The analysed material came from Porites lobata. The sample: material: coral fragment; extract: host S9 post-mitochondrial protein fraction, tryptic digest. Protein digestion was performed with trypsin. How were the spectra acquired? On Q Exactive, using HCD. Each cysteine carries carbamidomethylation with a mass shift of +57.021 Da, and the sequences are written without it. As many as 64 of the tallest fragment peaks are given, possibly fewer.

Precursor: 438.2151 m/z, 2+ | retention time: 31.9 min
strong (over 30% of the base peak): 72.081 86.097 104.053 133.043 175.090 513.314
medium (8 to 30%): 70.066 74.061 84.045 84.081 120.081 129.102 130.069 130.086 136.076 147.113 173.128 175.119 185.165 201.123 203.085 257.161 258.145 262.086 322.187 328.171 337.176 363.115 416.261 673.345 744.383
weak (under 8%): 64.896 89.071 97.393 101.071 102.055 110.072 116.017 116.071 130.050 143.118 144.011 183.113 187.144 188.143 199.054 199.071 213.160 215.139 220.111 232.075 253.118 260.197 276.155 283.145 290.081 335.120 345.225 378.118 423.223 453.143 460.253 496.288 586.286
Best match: MACPAGLR
Reliability: firm
Modifications: only the fixed ones
Monoisotopic mass: 874.4153 Da
Precursor mass error: +0.4 ppm
Bond coverage: 6 of 7
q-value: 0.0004
Source protein: Chitin-binding type-2 domain-containing protein (PLOB_00037389, A0ABN8P9A9)
Peak annotations: C(cam) immonium 133.04; y5 513.31; L/I immonium 86.10; M immonium 104.05; a2 175.09; y6 673.35; y1 175.12; y6²⁺ 337.18; b2 203.09; P immonium 70.07; y5²⁺ 257.16; b3 363.12; y4 416.26; y7 744.38; y3 345.23; internal-AC 232.08; a3 335.12; y5-NH3 496.29